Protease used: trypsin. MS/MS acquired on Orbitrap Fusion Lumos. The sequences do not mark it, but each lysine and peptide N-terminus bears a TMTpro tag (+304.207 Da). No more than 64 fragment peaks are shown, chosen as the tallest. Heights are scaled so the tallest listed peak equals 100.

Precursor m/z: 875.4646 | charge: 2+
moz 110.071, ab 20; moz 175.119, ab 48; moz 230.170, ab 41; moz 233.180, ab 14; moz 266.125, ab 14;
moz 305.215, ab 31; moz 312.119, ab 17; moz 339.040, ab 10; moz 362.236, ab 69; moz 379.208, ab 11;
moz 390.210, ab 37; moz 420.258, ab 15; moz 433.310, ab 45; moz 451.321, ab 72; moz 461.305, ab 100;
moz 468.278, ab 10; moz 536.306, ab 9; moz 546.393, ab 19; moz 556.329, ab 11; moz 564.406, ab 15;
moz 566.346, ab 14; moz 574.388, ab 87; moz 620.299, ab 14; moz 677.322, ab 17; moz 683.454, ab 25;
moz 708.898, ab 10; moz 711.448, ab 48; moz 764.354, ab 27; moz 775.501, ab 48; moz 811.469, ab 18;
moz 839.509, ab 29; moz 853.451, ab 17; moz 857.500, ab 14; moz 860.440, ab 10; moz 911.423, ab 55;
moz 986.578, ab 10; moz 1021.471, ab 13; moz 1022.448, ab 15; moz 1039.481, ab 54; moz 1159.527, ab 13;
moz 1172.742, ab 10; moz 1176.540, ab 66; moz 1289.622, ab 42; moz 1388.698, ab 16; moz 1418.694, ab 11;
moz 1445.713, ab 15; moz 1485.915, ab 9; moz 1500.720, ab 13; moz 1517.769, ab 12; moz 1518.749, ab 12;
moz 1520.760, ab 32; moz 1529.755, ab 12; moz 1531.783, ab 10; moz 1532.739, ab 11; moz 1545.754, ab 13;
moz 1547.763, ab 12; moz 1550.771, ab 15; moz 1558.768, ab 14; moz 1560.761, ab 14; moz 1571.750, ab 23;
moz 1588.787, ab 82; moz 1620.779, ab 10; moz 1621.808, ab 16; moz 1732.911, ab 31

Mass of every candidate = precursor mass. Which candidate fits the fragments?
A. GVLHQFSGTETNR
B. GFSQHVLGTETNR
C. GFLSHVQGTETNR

A
The matched b and y ions number 16 for A, 6 for B and 6 for C.

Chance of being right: 99%
Matched peaks: imm(H) at 110.071, y1 at 175.119, internal-HQ at 266.125, intact tag at 305.215, b1 at 362.236, internal-LHQ at 379.208, y3 at 390.210, a2 at 433.310, b2 at 461.305, a3 at 546.393, b3 at 574.388, y5 at 620.299, y6 at 677.322, a4 at 683.454, b4 at 711.448, y7 at 764.354, b5 at 839.509, y8 at 911.423, b6 at 986.578, y9-H2O at 1021.471, y9-NH3 at 1022.448, y9 at 1039.481, y10 at 1176.540, y11 at 1289.622, y12 at 1388.698